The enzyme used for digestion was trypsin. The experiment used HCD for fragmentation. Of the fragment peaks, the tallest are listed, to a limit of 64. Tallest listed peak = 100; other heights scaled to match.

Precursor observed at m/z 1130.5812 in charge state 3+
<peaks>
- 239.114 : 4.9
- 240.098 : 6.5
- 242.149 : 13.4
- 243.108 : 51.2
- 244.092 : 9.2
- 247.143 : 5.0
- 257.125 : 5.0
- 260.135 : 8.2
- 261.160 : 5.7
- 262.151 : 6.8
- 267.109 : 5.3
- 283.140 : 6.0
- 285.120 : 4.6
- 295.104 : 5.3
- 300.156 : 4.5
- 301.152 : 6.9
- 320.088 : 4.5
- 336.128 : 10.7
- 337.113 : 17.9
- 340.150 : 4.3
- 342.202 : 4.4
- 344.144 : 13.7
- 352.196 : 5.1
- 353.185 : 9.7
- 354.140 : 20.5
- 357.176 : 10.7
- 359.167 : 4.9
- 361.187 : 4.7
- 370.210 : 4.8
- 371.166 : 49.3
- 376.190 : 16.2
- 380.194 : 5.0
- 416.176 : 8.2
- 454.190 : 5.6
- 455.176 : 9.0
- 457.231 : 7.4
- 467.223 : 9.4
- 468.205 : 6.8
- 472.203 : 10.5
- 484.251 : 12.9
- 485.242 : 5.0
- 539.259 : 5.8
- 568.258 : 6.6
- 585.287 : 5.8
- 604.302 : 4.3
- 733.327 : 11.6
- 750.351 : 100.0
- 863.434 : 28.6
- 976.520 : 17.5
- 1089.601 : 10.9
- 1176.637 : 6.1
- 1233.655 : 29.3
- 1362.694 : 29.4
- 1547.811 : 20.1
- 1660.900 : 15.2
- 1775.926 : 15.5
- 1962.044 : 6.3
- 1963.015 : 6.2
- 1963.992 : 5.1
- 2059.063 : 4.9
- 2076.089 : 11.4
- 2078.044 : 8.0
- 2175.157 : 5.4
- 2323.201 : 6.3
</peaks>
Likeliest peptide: NQQLQDLDLFVNSVDLK[Carbamidomethyl]EGSLLLPNYNSR
Confidence: low, 45%
Could also be: NQQLQDLDIFVNSVDIK[Carbamidomethyl]EGSLLLPNYNSR, low, 45%
Leucine and isoleucine cannot be told apart here.
Observed mass: 3388.722 Da
Ions assigned (first sequence): 262.151 [y2], 376.190 [y3], 539.259 [y4], 750.351 [y6], 863.434 [y7], 976.520 [y8], 1089.601 [y9], 1176.637 [y10], 1233.655 [y11], 1362.694 [y12], 1547.811 [y13], 1660.900 [y14], 1775.926 [y15], 1962.044 [y17], 2076.089 [y18], 2175.157 [y19], 243.108 [b2], 371.166 [b3], 484.251 [b4], 359.167 [y3-NH3], 733.327 [y6-NH3], 2059.063 [y18-NH3], 354.140 [b3-NH3], 467.223 [b4-NH3], 242.149 [internal QL], 244.092 [internal QD], 247.143 [internal FV], 257.125 [internal QQ], 261.160 [internal LF], 283.140 [internal VNS-H2O], 301.152 [internal VNS], 342.202 [internal LDL], 344.144 [internal DLD], 357.176 [internal LQD], 361.187 [internal FVN], 370.210 [internal QQL], 416.176 [internal NSVD], 457.231 [internal DLDL], 472.203 [internal QDLD]